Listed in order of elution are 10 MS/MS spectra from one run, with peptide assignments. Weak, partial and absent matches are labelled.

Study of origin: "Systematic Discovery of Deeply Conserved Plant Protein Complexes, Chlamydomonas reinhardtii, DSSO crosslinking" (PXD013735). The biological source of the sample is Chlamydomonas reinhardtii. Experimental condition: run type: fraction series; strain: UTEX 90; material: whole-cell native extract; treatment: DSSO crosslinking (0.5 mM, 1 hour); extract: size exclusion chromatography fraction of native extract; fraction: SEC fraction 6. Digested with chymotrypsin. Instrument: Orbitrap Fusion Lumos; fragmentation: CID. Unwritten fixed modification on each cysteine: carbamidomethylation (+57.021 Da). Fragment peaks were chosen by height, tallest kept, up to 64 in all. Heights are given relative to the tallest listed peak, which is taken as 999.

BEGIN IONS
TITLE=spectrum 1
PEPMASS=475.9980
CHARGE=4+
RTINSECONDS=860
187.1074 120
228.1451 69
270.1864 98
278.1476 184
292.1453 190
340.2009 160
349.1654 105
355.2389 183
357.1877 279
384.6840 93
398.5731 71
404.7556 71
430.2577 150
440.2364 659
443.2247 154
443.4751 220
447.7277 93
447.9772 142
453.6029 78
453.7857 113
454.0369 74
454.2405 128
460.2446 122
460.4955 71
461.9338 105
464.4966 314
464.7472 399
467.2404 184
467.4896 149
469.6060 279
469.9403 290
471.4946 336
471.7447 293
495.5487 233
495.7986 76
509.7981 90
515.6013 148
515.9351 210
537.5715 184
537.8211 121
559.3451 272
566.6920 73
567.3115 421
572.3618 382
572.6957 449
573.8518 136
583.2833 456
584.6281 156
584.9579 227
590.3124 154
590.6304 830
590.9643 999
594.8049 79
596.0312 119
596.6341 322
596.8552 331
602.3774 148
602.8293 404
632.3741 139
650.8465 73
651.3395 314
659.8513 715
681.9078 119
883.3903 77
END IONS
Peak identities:
228.1451	b2
292.1453	b5++
340.2009	y10+++
349.1654	b6++
357.1877	b3
384.6840	b7++
440.2364	y13+++
454.2405	b4
471.4946	p-H2O++++
471.7447	p-NH3++++
509.7981	y10++
515.6013	y15+++
515.9351	y15+++ isotope
567.3115	y11++
583.2833	b5
590.3124	y6
590.6304	b17+++
590.9643	b17+++ isotope
602.8293	y12++
650.8465	y13-H2O++
651.3395	y13-NH3++
659.8513	y13++
883.3903	b8
Sequence: AREPENADKTAKAKGSDL
How sure: 99%
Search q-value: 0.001; Precursor neutral mass: 1899.963 Da; Order not shown by the fragments: A1-R2, K9-K12, A13-D17

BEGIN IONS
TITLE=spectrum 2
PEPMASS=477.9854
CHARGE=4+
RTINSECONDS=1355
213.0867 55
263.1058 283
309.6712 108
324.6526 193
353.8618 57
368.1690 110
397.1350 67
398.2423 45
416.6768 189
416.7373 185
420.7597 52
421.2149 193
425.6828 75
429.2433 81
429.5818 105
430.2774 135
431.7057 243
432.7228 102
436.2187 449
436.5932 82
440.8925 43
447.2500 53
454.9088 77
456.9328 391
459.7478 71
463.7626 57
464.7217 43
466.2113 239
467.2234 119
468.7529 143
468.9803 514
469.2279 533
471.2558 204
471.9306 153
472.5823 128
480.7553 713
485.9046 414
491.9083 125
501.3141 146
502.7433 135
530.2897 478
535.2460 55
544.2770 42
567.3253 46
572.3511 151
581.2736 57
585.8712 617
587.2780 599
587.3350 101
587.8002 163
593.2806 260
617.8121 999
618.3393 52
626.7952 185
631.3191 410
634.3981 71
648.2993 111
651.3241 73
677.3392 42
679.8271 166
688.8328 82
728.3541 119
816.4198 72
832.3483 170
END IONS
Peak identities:
324.6526	b6++
353.8618	y9+++
368.1690	b7++
416.6768	b8-H2O++
421.2149	y11+++
425.6828	b8++
431.7057	y15++++
436.2187	b4
466.2113	b9-H2O++
480.7553	y8++
491.9083	y13+++
530.2897	y9++
587.8002	y10++
593.2806	b16+++
631.3191	y11++
648.2993	b6
679.8271	y12-H2O++
688.8328	y12++
728.3541	y13-H2O++
832.3483	b8-H2O
Sequence: KGSYPDSDVCKNNRGVL
How sure: 90%
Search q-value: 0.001; Precursor neutral mass: 1907.912 Da; Order not shown by the fragments: K1-G2, S3-Y4, C10-V16

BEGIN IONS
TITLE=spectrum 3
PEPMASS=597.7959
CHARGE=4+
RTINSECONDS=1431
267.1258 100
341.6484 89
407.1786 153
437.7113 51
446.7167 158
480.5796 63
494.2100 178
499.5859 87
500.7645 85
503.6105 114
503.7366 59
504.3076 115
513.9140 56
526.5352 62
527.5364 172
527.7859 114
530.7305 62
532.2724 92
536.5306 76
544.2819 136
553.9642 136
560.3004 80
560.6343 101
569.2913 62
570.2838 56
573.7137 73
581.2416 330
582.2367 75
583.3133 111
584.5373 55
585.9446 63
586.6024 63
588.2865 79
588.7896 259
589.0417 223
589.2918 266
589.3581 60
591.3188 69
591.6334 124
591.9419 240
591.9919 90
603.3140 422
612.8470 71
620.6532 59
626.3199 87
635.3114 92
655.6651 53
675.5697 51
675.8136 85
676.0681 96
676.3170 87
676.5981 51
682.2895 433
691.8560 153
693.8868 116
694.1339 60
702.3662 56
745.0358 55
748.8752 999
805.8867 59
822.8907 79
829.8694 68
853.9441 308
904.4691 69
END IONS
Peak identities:
341.6484	y7++
407.1786	y4
437.7113	y9-H2O++
446.7167	y9++
480.5796	b14+++
494.2100	y5
499.5859	b15+++
503.7366	y11++
581.2416	y6
603.3140	b18+++
635.3114	b12++
682.2895	y7
691.8560	b13++
745.0358	b23+++
748.8752	b15++
853.9441	b17++
904.4691	b18++
Sequence: DAAQRQKAEEAAIGGPITSSGGHH
How sure: 90%
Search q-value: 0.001; Precursor neutral mass: 2387.154 Da; Order not shown by the fragments: D1-A12, P16-I17, G21-H23

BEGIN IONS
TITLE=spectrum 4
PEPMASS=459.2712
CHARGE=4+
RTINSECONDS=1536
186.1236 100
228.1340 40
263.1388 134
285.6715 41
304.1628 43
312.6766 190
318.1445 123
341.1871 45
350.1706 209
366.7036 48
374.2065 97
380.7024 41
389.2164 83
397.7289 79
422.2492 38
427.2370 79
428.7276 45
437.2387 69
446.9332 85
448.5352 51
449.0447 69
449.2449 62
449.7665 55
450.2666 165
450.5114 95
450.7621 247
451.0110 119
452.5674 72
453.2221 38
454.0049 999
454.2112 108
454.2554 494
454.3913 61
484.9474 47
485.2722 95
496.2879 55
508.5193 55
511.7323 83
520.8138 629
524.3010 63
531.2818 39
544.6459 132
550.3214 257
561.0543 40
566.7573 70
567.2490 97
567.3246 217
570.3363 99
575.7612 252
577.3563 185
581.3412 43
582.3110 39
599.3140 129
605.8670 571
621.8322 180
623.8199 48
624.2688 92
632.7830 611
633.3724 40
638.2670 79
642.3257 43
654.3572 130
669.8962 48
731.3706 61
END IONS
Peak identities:
186.1236	b2
228.1340	y2-H2O
285.6715	y5++
304.1628	b6-NH3++
312.6766	b6++
341.1871	b7++
389.2164	b8-NH3++
397.7289	b8++
422.2492	b12+++
446.9332	y12+++
484.9474	y13+++
496.2879	b5
520.8138	y9++
550.3214	y15+++
570.3363	y5
577.3563	y10++
605.8670	y11++
669.8962	y12++
Sequence: GKPVNQGITQLKPARNL
How sure: 90%
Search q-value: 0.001; Precursor neutral mass: 1833.056 Da; Order not shown by the fragments: G1-K2, P3-V4, T9-K12, P13-L17

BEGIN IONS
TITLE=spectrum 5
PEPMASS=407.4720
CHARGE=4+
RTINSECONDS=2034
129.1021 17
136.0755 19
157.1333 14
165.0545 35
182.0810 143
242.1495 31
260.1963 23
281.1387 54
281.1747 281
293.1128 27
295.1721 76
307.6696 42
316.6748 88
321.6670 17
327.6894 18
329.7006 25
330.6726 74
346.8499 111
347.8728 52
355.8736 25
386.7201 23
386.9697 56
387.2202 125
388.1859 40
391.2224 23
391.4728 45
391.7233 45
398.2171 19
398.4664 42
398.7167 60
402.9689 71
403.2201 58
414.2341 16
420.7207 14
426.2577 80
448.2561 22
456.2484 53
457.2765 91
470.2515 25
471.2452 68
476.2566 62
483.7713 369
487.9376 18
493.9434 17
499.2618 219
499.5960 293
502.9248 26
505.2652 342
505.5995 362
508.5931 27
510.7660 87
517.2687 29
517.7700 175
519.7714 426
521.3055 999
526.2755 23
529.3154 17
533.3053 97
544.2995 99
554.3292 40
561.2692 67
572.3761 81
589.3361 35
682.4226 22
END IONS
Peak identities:
295.1721	b5++
327.6894	y5++
346.8499	y9+++
391.4728	p-CH4SO++++
391.7233	p-CH4SO++++ isotope
402.9689	p-H2O++++
403.2201	p-H2O++++ isotope
420.7207	y7++
448.2561	a4
471.2452	y8++
476.2566	b4
487.9376	b13+++
505.2652	y13+++
505.5995	y13+++ isotope
510.7660	y9-H2O++
519.7714	y9++
526.2755	y4
589.3361	b5
Sequence: ISKM[Oxidation]IPTADKGRFF
How sure: 99%
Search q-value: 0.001; Precursor neutral mass: 1625.859 Da; Order not shown by the fragments: S2-M4, A8-D9, G11-F13

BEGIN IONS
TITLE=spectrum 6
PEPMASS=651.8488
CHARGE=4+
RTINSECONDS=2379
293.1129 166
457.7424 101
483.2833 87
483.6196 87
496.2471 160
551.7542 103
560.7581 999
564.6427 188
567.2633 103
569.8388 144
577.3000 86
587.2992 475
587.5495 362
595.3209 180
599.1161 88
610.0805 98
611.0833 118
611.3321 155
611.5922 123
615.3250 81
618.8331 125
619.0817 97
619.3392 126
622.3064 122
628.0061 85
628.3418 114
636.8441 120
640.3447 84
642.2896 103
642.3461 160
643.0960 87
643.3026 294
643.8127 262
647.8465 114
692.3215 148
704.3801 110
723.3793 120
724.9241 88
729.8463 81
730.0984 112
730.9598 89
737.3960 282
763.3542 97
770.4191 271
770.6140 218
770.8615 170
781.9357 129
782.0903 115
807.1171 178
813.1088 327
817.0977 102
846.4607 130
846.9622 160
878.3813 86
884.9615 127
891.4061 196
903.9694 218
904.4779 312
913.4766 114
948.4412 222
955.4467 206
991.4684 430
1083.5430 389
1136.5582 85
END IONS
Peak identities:
483.2833	y12+++
483.6196	y12+++ isotope
496.2471	y4
564.6427	y14+++
595.3209	y5
628.0061	b16+++
628.3418	b16+++ isotope
723.3793	y6
781.9357	y13++
846.4607	y14++
846.9622	y14++ isotope
884.9615	b15++
903.9694	y15++
904.4779	y15++ isotope
913.4766	b8
Sequence: RPSKTEVDEDIVRDKLQVGRTY
How sure: 90%
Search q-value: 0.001; Precursor neutral mass: 2603.366 Da; Order not shown by the fragments: R1-V7, I11-K15, G19-Y22

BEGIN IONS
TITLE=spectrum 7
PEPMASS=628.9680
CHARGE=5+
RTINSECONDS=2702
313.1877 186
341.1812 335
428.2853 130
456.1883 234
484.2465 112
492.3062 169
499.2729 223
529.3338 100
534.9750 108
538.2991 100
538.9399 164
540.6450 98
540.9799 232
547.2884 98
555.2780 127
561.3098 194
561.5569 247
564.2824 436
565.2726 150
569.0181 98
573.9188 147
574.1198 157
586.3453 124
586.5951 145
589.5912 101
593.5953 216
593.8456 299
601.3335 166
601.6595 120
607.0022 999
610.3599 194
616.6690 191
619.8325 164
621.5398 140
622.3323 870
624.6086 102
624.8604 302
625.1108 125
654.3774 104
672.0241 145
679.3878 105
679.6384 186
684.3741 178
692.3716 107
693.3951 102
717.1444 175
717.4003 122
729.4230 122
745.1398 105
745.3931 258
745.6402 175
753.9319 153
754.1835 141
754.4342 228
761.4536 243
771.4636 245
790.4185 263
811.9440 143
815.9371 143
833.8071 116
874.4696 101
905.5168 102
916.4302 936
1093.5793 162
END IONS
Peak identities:
428.2853	y4
529.3338	y5
540.6450	b15+++
555.2780	b5-H2O
624.8604	b11++
754.4342	y7-NH3
761.4536	y15++
771.4636	y7
833.8071	b24+++
Sequence: KVDTERHALVVKGSVPGKVGNVVEITPAKL
How sure: 60%
Precursor neutral mass: 3139.804 Da

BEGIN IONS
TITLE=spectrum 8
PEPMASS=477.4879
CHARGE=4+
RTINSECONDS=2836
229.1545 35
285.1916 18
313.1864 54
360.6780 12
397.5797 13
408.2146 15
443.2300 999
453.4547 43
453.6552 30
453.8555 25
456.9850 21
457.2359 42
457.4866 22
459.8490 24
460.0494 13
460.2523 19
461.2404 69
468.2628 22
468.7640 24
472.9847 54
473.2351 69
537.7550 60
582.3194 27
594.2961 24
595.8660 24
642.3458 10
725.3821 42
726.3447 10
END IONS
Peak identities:
360.6780	b6++
408.2146	b7-H2O++
472.9847	p-H2O++++
473.2351	p-NH3++++
537.7550	y9++
594.2961	y10++
Sequence: AM[Oxidation]RFPTIGFDKAAM[Oxidation]RY
How sure: 60%
Precursor neutral mass: 1905.922 Da

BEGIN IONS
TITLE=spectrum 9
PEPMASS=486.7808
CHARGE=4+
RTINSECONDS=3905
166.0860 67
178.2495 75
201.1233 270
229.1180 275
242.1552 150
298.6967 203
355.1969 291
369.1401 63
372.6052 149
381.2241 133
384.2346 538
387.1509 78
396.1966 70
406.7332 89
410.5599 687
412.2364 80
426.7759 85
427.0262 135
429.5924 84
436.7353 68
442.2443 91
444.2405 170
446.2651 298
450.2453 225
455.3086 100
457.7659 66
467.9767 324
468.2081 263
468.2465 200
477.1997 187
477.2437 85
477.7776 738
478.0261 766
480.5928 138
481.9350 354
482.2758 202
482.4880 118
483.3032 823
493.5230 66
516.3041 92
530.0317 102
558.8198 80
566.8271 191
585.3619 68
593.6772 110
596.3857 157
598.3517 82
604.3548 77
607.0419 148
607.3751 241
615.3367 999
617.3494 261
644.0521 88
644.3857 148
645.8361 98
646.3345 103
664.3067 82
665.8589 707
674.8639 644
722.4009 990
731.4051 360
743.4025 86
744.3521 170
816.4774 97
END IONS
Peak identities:
166.0860	y1
242.1552	b4++
298.6967	b5++
384.2346	b3
406.7332	b7++
450.2453	y12+++
455.3086	a4
482.2758	p-H2O++++
483.3032	b4
516.3041	y9++
566.8271	y10++
593.6772	b16+++
596.3857	b5
617.3494	y11++
665.8589	y12-H2O++
674.8639	y12++
722.4009	y13-H2O++
731.4051	y13++
Sequence: RNLVIDTTKLPNGRSIF
How sure: 90%
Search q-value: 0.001; Precursor neutral mass: 1943.094 Da; Order not shown by the fragments: R1-L3, K9-I16

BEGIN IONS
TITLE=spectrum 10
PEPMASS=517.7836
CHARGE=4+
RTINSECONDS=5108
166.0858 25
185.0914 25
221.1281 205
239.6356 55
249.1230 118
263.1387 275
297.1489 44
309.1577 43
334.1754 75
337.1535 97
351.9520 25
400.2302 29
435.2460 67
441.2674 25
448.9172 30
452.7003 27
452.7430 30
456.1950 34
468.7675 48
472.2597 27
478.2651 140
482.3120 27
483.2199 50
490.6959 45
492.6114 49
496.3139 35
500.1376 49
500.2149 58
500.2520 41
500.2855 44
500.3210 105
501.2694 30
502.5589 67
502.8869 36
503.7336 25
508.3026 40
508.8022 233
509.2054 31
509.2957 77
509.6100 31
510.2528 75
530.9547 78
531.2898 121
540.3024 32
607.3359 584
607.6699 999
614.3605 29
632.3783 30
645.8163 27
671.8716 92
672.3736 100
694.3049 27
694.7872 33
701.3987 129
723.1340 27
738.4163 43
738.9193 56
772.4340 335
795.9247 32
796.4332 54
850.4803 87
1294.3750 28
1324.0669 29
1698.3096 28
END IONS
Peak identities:
166.0858	y1
221.1281	a2
239.6356	y4++
249.1230	b2
297.1489	y5++
478.2651	y4
492.6114	b13+++
530.9547	b14+++
531.2898	b14+++ isotope
607.3359	y16+++
607.6699	y16+++ isotope
738.4163	b13++
738.9193	b13++ isotope
795.9247	b14++
796.4332	y14-H2O++
Sequence: TFPLAQKVKDYLADPSKF
How sure: 60%
Precursor neutral mass: 2067.105 Da